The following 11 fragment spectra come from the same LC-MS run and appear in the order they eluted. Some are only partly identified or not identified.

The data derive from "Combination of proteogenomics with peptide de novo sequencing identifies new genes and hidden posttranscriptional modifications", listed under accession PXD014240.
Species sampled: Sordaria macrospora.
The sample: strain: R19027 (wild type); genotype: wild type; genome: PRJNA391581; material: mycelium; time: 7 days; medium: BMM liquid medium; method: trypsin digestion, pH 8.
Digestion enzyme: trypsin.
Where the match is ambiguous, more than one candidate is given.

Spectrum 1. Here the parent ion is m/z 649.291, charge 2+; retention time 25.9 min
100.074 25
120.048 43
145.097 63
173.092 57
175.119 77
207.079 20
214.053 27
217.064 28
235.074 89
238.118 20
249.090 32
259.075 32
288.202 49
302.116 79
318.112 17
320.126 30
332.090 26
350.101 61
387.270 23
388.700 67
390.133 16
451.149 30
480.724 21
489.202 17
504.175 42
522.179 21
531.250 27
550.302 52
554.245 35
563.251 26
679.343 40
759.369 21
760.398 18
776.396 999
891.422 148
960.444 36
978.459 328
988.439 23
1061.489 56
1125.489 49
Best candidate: ATM[+15.9949]SDPEM[+31.9898]VLR (0.90)
Peak identities: 175.119 = y1 | 288.202 = y2 | 387.270 = y3 | 550.302 = y4 | 679.343 = y5 | 776.396 = y6 | 388.700 = y6^2+ | 891.422 = y7 | 978.459 = y8 | 1125.489 = y9 | 563.251 = y9^2+ | 173.092 = b2 | 320.126 = b3 | 759.369 = y6-NH3 | 960.444 = y8-H2O | 480.724 = y8-H2O^2+ | 1061.489 = y9-CH4SO | 531.250 = y9-CH4SO^2+ | 554.245 = y9-H2O^2+ | 302.116 = b3-H2O | 504.175 = b5-H2O | 145.097 = a2 | 207.079 = int(M[+15.9949]S-CO) | 217.064 = int(M[+15.9949]S-H2O) | 235.074 = int(M[+15.9949]S) | 249.090 = int(TM[+15.9949]) | 332.090 = int(M[+15.9949]SD-H2O) | 350.101 = int(M[+15.9949]SD) | 390.133 = int(PEM[+31.9898]) | 451.149 = int(TM[+15.9949]SD) | 489.202 = int(PEM[+31.9898]V)

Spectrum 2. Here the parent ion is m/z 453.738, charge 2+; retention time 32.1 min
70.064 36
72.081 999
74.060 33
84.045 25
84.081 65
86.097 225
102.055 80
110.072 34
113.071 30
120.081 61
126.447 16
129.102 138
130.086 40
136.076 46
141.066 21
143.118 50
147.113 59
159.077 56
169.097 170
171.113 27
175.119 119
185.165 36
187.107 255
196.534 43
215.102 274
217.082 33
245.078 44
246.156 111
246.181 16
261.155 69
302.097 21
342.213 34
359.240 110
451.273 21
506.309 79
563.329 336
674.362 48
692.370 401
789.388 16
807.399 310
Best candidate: VDEGFLAR (0.99)
Peak identities: 175.119 = y1 | 246.156 = y2 | 359.240 = y3 | 506.309 = y4 | 563.329 = y5 | 692.370 = y6 | 807.399 = y7 | 215.102 = b2 | 342.213 = y3-NH3 | 674.362 = y6-H2O | 789.388 = y7-H2O | 187.107 = a2 | 217.082 = int(DE-CO) | 245.078 = int(DE) | 302.097 = int(DEG) | 72.081 = imm. V | 84.045 = imm. E-H2O | 86.097 = imm. L/I | 102.055 = imm. E | 120.081 = imm. F

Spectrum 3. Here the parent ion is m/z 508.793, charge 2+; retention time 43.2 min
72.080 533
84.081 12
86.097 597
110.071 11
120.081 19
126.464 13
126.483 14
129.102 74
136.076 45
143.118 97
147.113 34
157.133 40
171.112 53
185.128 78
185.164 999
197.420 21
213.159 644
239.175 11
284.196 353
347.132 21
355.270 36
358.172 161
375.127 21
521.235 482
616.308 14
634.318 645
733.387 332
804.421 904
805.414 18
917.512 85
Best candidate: VLAVLYD[-18.0106]GGK (0.85); something unlisted (0.15)
Peak identities: 147.113 = y1 | 358.172 = y4 | 521.235 = y5 | 634.318 = y6 | 733.387 = y7 | 804.421 = y8 | 917.512 = y9 | 213.159 = b2 | 284.196 = b3 | 129.102 = y1-H2O | 616.308 = y6-H2O | 185.164 = a2 | 143.118 = int(AV-CO) | 157.133 = int(LA-CO) | 171.112 = int(AV) | 185.128 = int(LA) | 375.127 = int(YD[-18.0106]GG) | 72.080 = imm. V | 84.081 = imm. K-NH3 | 86.097 = imm. L/I | 136.076 = imm. Y

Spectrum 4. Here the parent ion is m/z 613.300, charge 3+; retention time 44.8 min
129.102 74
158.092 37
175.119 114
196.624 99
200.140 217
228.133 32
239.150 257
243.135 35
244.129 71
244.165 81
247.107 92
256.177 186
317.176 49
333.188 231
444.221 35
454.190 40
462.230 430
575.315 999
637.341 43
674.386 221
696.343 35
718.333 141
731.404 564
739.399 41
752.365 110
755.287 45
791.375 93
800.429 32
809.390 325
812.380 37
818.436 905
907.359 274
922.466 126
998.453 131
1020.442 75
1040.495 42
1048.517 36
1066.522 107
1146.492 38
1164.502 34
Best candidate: VRPS[+79.9663]SQDGLSGVIESAR (0.50); VRPSS[+79.9663]QDGLSGVIESAR (0.45)
Same sequence; the site is what is uncertain.
Peak identities (best match): 175.119 = y1 | 333.188 = y3 | 462.230 = y4 | 575.315 = y5 | 674.386 = y6 | 731.404 = y7 | 818.436 = y8 | 256.177 = b2 | 907.359 = b8 | 454.190 = b8^2+ | 1020.442 = b9 | 1164.502 = b11 | 158.092 = y1-NH3 | 444.221 = y4-H2O | 800.429 = y8-H2O | 239.150 = b2-NH3 | 637.341 = b6-H3PO4 | 752.365 = b7-H3PO4 | 809.390 = b8-H3PO4 | 922.466 = b9-H3PO4 | 1066.522 = b11-H3PO4 | 1146.492 = b11-H2O | 243.135 = int(IE) | 244.129 = int(SGV)

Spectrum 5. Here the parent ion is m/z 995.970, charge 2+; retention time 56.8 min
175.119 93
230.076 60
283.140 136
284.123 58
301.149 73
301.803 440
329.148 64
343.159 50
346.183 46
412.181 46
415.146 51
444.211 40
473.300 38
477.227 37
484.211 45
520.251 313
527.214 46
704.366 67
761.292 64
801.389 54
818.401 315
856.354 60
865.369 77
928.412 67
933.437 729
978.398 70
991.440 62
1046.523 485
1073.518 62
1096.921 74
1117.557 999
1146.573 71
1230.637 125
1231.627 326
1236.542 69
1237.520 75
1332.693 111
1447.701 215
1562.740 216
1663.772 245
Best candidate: GDGVTDDTIAIN[+0.9840]NAISSGNR (0.98)
Peak identities: 175.119 = y1 | 346.183 = y3 | 520.251 = y5 | 704.366 = y7 | 818.401 = y8 | 933.437 = y9 | 1046.523 = y10 | 1117.557 = y11 | 1230.637 = y12 | 230.076 = b3 | 329.148 = b4 | 761.292 = b8 | 801.389 = y8-NH3 | 412.181 = b5-H2O | 527.214 = b6-H2O | 301.149 = a4 | 343.159 = int(IN[+0.9840]N)

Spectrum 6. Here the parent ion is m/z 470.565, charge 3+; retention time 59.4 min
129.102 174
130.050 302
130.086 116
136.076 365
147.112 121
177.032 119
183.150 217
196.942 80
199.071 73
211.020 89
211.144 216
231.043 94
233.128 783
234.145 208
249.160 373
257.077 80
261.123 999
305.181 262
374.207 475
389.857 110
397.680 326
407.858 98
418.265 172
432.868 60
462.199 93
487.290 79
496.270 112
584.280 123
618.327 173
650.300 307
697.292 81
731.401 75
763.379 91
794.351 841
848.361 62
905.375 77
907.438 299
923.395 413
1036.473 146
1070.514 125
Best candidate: LPYLPC[+305.0682]LASK (0.90)
Peak identities: 147.112 = y1 | 234.145 = y2 | 305.181 = y3 | 418.265 = y4 | 923.395 = y6 | 462.199 = y6^2+ | 1036.473 = y7 | 432.868 = y9^3+ | 211.144 = b2 | 374.207 = b3 | 487.290 = b4 | 129.102 = y1-H2O | 130.086 = y1-NH3 | 905.375 = y6-H2O | 183.150 = a2 | 136.076 = imm. Y

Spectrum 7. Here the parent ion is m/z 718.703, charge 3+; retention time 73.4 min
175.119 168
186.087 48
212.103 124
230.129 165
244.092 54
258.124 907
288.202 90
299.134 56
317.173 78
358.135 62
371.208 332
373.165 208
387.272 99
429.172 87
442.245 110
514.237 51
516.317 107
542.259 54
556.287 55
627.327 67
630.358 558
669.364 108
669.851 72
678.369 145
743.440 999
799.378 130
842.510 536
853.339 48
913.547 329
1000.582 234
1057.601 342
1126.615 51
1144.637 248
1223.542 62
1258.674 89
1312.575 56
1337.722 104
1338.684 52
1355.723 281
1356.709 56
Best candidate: AWIAGGAGDPNSGSAVLNEVIR (0.99)
Peak identities: 175.119 = y1 | 288.202 = y2 | 387.272 = y3 | 516.317 = y4 | 630.358 = y5 | 743.440 = y6 | 842.510 = y7 | 913.547 = y8 | 1000.582 = y9 | 1057.601 = y10 | 1144.637 = y11 | 1258.674 = y12 | 1355.723 = y13 | 678.369 = y13^2+ | 258.124 = b2 | 371.208 = b3 | 442.245 = b4 | 556.287 = b6 | 627.327 = b7 | 799.378 = b9 | 1126.615 = y11-H2O | 1337.722 = y13-H2O | 669.364 = y13-H2O^2+ | 669.851 = y13-NH3^2+ | 1223.542 = b14-H2O | 230.129 = a2 | 186.087 = int(AGG) | 212.103 = int(PN) | 244.092 = int(NE) | 299.134 = int(PNS)

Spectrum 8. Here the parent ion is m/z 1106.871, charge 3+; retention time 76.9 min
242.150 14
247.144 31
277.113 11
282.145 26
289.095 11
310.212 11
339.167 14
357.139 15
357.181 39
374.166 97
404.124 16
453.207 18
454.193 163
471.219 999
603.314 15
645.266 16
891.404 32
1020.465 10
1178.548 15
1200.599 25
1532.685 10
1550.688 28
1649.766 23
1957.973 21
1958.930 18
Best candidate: FVLQDC[+57.0215]QPLVVGGQEYKEDLGTNSGLPPSGN (0.60); something unlisted (0.40)
Peak identities: 277.113 = y3 | 374.166 = y4 | 471.219 = y5 | 247.144 = b2 | 603.314 = b5 | 891.404 = b7 | 1200.599 = b10 | 357.139 = y4-NH3 | 453.207 = y5-H2O | 454.193 = y5-NH3 | 242.150 = int(LQ) | 282.145 = int(PPS) | 289.095 = int(C[+57.0215]Q) | 310.212 = int(PLV) | 339.167 = int(PPSG) | 404.124 = int(QDC[+57.0215])

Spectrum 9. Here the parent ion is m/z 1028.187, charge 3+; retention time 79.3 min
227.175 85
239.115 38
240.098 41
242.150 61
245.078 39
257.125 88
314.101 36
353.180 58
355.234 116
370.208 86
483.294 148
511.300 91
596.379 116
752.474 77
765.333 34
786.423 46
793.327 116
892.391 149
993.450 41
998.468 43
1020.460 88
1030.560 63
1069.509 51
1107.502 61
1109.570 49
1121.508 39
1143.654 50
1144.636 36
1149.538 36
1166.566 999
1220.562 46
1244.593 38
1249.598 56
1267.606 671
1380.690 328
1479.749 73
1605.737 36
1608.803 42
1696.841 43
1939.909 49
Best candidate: ILQQLGVDYIDESEVLTPAD[-18.0106]DQFHVQK (0.45); ILQQLGVDYIDESEVLTPADD[-18.0106]QFHVQK (0.45)
Same sequence; the site is what is uncertain.
Peak identities (best match): 511.300 = y4 | 786.423 = y6 | 998.468 = y8 | 1069.509 = y9 | 1166.566 = y10 | 1267.606 = y11 | 1380.690 = y12 | 1479.749 = y13 | 1608.803 = y14 | 1939.909 = y17 | 227.175 = b2 | 355.234 = b3 | 483.294 = b4 | 596.379 = b5 | 752.474 = b7 | 1030.560 = b9 | 1143.654 = b10 | 1149.538 = y10-NH3 | 1249.598 = y11-H2O | 242.150 = int(LQ) | 245.078 = int(DE) | 257.125 = int(QQ) | 370.208 = int(LQQ)

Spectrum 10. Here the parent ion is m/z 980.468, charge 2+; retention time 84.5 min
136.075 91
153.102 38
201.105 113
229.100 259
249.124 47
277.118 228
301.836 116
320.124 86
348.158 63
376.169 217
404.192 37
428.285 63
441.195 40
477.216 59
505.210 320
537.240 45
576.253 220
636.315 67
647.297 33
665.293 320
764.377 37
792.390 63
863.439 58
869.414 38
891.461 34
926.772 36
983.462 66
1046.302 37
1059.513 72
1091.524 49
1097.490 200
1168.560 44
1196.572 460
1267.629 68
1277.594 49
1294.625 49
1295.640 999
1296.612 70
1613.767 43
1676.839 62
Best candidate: GFDIAGVEGHNVVPMFEAA (0.90)
Peak identities: 665.293 = y6 | 764.377 = y7 | 863.439 = y8 | 320.124 = b3 | 983.462 = b10 | 1097.490 = b11 | 1196.572 = b12 | 1295.640 = b13 | 647.297 = y6-H2O | 869.414 = y17-H2O^2+ | 201.105 = int(PM-CO) | 229.100 = int(PM) | 249.124 = int(FE-CO) | 277.118 = int(FE) | 348.158 = int(FEA) | 376.169 = int(PMF) | 505.210 = int(PMFE) | 576.253 = int(PMFEA)

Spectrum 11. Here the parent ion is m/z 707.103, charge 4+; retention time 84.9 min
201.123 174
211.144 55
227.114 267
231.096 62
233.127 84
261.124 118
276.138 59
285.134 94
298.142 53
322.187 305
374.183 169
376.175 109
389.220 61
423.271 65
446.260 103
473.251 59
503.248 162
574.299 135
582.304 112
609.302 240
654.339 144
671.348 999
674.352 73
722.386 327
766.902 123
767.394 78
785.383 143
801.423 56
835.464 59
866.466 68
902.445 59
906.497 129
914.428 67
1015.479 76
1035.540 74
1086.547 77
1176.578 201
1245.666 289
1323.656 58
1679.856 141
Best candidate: DLKPEAFTKPYLEFMTENPTVFHA (0.99)
Peak identities: 227.114 = y2 | 374.183 = y3 | 473.251 = y4 | 574.299 = y5 | 671.348 = y6 | 785.383 = y7 | 914.428 = y8 | 1015.479 = y9 | 1086.547 = y18^2+ | 654.339 = b6 | 801.423 = b7 | 902.445 = b8 | 766.902 = b13^2+ | 1679.856 = b14 | 767.394 = y7-H2O | 201.123 = a2 | 231.096 = int(TE) | 233.127 = int(PY-CO) | 261.124 = int(PY) | 285.134 = int(FH) | 298.142 = int(PEA) | 389.220 = int(KPY) | 503.248 = int(PYLE) | 582.304 = int(PTVFH) | 674.352 = int(PEAFTK)